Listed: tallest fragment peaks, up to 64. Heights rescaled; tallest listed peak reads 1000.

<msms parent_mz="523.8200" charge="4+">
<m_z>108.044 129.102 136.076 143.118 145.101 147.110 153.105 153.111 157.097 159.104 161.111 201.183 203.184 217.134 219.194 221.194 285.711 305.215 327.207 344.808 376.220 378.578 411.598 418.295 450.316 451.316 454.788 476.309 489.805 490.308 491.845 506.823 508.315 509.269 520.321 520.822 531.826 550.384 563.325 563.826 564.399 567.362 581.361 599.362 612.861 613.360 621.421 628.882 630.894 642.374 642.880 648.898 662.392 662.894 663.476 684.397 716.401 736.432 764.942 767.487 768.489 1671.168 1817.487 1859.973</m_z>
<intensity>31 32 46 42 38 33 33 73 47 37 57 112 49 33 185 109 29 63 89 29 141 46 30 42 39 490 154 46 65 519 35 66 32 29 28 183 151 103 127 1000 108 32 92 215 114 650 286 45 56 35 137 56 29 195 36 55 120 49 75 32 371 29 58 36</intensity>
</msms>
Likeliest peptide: [iTRAQ8plex]-GK[iTRAQ8plex]GGAM[Oxidation]VVFGIK[iTRAQ8plex] (high, 99%)
Mods: an iTRAQ 8-plex tag on the N-terminus, an iTRAQ 8-plex tag on K2, oxidation on M6 and an iTRAQ 8-plex tag on K12
Elemental formula: C74[13C]21H162N23[15N]3O23S
Calculated monoisotopic mass: 2091.2642 Da
Precursor error: -6.4 ppm
Share of listed intensity explained: 54%
Bond coverage: 8 of 11
Order taken from the database: G1-G4
Fragment assignments:
mz,ion
451.316,y1 +K[iTRAQ8plex]
564.399,y2 +I
621.421,y3 +G
768.489,y4 +F
454.788,b4++
490.308,b5++ +A
563.826,b6++ +M[Oxidation]
613.360,b7++ +V
662.894,b8++ +V
736.432,b9++ +F
764.942,b10++ +G
305.215,intact tag

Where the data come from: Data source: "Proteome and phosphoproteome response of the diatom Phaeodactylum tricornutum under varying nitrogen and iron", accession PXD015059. This sample is of Phaeodactylum tricornutum origin. Conditions of this sample: material: cells; fraction: fraction 1. Mass spectrometer: LTQ Orbitrap Velos.